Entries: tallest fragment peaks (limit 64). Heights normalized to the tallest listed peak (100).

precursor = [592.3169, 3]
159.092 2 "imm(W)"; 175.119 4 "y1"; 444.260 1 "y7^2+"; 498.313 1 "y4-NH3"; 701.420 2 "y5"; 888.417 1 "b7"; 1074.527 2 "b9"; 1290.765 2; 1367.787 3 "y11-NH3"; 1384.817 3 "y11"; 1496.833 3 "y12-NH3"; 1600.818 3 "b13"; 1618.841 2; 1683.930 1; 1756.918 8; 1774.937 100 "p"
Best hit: C[Carbamidomethyl]TELRVESVWALRR (prob. 90%)
Modified residues: carbamidomethylation on C1
Theoretical neutral mass: 1773.9308 Da
Mass error: -1.1 ppm
Matched intensity: 90%
Bond coverage: 4 of 13
Protein match: Vitellogenin (NEMVEDRAFT_v1g205229, A7S177)
Protein positions: 591-604
Precursor neutral mass: 1773.929 Da
Order not fixed by the main ion series: C1-E3, L4-E7, S8-V9, W10-R13

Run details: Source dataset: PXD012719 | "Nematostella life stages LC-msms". Sample source (organism): Nematostella vectensis. Digest: trypsin. Acquired on Q Exactive. The peak lists were processed by MaxQuant, which moves fragments of known charge to their 1+ m/z.